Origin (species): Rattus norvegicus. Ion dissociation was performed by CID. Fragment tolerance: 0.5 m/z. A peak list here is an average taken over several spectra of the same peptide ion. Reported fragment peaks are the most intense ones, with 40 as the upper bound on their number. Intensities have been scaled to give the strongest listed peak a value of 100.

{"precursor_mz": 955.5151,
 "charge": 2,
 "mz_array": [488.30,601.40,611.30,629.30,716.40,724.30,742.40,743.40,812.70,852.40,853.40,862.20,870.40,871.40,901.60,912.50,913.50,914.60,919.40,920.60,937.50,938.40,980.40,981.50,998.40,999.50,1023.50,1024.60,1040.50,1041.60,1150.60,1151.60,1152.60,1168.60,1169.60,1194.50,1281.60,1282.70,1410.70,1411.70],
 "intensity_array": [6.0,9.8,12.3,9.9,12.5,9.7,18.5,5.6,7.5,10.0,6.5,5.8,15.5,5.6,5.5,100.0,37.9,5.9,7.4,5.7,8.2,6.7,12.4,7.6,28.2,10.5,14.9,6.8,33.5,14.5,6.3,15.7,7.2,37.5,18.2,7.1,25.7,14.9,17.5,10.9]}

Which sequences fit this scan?
* TGDLLEIQQPVDLEALR [99%]

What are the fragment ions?
488.30 y(4); 601.40 y(5); 611.30 b(6)-H2O; 629.30 b(6); 716.40 y(6); 724.30 b(7)-H2O; 742.40 b(7); 743.40 b(7) 13C; 852.40 b(8)-H2O; 870.40 b(8); 871.40 b(8) 13C; 912.50 y(8); 913.50 y(8) 13C; 980.40 b(9)-H2O; 998.40 b(9); 999.50 b(9) 13C; 1023.50 y(9)-NH3; 1024.60 y(9)-NH3 13C; 1040.50 y(9); 1041.60 y(9) 13C; 1150.60 y(10)-H2O; 1151.60 y(10)-NH3; 1152.60 y(10)-NH3 13C; 1168.60 y(10); 1169.60 y(10) 13C; 1194.50 b(11); 1281.60 y(11); 1282.70 y(11) 13C; 1410.70 y(12); 1411.70 y(12) 13C

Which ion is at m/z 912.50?
The signal at m/z 912.50 corresponds to y(8), namely the last 8 residues (PVDLEALR), charge 1+.